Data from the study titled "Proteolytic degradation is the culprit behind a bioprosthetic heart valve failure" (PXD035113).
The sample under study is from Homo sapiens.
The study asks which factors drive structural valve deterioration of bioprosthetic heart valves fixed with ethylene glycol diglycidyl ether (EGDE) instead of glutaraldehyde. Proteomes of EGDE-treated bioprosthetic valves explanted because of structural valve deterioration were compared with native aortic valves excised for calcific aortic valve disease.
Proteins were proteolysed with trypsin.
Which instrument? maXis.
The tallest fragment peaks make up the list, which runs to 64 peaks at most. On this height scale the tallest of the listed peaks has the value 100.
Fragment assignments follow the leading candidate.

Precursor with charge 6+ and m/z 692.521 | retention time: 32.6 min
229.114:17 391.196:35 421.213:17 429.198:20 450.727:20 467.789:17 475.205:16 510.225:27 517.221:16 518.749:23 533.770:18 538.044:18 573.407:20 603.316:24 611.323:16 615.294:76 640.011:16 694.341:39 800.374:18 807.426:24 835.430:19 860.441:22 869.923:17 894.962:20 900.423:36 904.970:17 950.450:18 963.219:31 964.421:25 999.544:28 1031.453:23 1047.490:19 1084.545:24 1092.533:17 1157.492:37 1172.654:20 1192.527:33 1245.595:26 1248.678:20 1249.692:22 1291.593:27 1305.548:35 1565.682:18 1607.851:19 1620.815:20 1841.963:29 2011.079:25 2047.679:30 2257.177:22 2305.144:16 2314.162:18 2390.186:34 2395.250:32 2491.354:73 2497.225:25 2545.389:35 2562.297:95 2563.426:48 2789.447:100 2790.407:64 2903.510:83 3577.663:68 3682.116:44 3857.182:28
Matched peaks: 573.407 -> y5, 2011.079 -> y19, 2562.297 -> y24, 2790.407 -> y26 +DL, 2903.510 -> y27 +I, 1084.545 -> b10, 3577.663 -> b33, 1172.654 -> y11-NH3, 391.196 -> b7-H2O++, 533.770 -> b10-H2O++, 615.294 -> b11-H2O++
Suggested sequence: ALVYQHSPSTYIDLAVDEHGLWAIHSGPGTHSHLVLTK
Chance of being right: 60%